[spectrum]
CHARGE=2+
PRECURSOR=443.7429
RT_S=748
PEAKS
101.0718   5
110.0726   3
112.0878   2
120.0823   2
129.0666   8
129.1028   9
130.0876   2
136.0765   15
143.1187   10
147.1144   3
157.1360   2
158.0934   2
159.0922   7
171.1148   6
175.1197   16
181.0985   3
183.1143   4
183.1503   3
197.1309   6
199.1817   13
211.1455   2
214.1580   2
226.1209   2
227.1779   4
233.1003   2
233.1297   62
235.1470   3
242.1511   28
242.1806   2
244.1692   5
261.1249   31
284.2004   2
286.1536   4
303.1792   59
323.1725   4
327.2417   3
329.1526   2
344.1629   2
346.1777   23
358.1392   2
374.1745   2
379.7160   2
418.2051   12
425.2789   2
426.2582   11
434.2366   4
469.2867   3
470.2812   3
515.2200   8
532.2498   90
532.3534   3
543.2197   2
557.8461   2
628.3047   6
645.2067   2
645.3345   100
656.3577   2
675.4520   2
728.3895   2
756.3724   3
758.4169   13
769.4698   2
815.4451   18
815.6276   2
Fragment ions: 175.12 = y1+; 303.18 = y2+; 418.21 = y3+; 532.25 = y4+; 645.33 = y5+; 323.17 = y5++; 758.42 = y6+; 379.72 = y6++; 815.45 = y7+; 129.07 = b2+; 242.15 = b3+; 158.09 = y1-NH3+; 286.15 = y2-NH3+; 515.22 = y4-NH3+; 628.30 = y5-NH3+; 101.07 = a2+; 214.16 = a3+; 143.12 = int GL-CO; 171.11 = int GL; 199.18 = int LL-CO; 227.18 = int LL; 284.20 = int GLL; 358.14 = int NDQ; 112.09 = immonium R-NH3
Match: AGLLNDQR [very high, 99%]
Modified residues: none
Precursor mass error: +5.0 ppm
Explained intensity: 63%
Cleavages seen: 7 of 7
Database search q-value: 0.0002
Protein match: ATPase (C3Y92_05965, A0A4P6HI36)
Precursor neutral mass: 885.471 Da

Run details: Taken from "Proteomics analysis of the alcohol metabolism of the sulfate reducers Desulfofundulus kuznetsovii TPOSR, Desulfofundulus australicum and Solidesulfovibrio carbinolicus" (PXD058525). Digest: trypsin. Instrument: Orbitrap Exploris 480, HCD.